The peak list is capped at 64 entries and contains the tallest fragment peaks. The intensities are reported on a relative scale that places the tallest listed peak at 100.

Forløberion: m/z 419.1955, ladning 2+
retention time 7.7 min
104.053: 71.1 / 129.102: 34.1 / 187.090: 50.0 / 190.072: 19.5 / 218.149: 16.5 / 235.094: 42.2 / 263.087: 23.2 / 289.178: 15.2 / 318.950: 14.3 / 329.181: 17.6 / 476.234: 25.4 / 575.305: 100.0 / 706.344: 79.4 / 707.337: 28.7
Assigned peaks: 575.305 y5, 706.344 y6, 104.053 immonium M, 235.094 a2, 129.102 y1-H2O, 476.234 y4, 263.087 b2, 329.181 y3-H2O, 218.149 y2
Call: MMVEEAK
Certainty: 0.99
Other contenders: n/a
Formula: C34H60N8O12S2
Monoisotopic mass: 836.3772 Da
Intensity explained: 76%
Cleavages seen: 4 of 6
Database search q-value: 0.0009
From protein: Methyltetrahydrofolate cobalamin methyltransferase (CPZ25_011950, A0A4P9C8U9)
Measured neutral mass: 836.376 Da
Stretches of unproven order: A6-K7

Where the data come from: organism=Eubacterium maltosivorans. Enzyme: trypsin. Acquisition details: instrument Orbitrap Exploris 480, fragmentation HCD.